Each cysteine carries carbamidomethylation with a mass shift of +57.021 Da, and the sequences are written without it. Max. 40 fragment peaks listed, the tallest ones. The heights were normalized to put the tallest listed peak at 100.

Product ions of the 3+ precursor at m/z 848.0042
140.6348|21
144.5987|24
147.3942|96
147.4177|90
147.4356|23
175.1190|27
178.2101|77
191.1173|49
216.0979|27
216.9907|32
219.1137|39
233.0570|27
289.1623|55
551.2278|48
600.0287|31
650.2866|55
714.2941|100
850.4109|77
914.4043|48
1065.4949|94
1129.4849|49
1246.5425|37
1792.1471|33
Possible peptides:
  AFEM[Oxidation]DTTEDNNESQSLYM[Oxidation]DNR | 0.90
Formula: C101H152N28O45S2
Bond coverage: 7 of 20
Protein: Nuclear pore complex protein Nup98-Nup96 (LOC113508908, A0A7E5X573)
Position in protein: 1054-1074
Measured neutral mass: 2540.991 Da
Matched peaks: 175.1190 (y1); 191.1173 (a2); 219.1137 (b2); 289.1623 (y2); 551.2278 (y4); 650.2866 (y5-64); 714.2941 (y5); 850.4109 (y7-64); 914.4043 (y7); 1065.4949 (y9-64); 1129.4849 (y9)

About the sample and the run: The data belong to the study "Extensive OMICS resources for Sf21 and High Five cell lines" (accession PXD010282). The study covers Spodoptera frugiperda and Trichoplusia ni. Sample conditions: strain: High Five; material: cells; extract: tryptic peptides, high pH reversed-phase prefractionated; method: MaxQuant Andromeda peak list, HCD FTMS. Proteins were cut into peptides with trypsin. The software merged each recognised isotope cluster into one peak at charge 1.